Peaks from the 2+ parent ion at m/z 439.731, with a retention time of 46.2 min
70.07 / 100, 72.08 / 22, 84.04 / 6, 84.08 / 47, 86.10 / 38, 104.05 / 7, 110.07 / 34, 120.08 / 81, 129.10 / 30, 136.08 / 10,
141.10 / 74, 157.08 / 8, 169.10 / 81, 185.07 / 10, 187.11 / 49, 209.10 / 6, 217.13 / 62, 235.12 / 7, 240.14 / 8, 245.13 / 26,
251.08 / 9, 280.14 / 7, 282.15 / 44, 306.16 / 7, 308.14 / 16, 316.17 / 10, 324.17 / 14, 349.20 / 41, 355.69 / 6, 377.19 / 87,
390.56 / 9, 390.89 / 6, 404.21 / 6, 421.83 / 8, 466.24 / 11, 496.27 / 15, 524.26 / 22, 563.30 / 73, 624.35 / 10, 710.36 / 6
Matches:
1. APFPAAHPA (firm, 99%)
Modifications: none | Elemental formula: C42H59N11O10 | Theoretical neutral mass: 877.4446 Da | Share of listed intensity explained: 72% | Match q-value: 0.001 | Source protein: Adhesion G-protein coupled receptor G1 (ADGRG1, Q9Y653) | Protein's organism: Homo sapiens
Peak annotations:
70.07 → imm P
377.19 → y4-H2O
120.08 → imm F
169.10 → b2
141.10 → a2
563.30 → y6
217.13 → PF-CO internal
187.11 → y2
282.15 → y6++
110.07 → imm H
245.13 → PF internal
324.17 → y3
466.24 → y5
316.17 → b3
240.14 → PAA internal
280.14 → AAH internal
306.16 → y3-H2O
235.12 → HP internal
209.10 → AH internal
710.36 → y7
404.21 → y8++
355.69 → y7++

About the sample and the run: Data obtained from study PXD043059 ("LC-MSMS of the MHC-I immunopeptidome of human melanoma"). This one is from Homo sapiens. The sample: extract: MHC class I immunoprecipitated peptides. Prep note: protease digestion skipped. Mass spectrometer: orbitrap.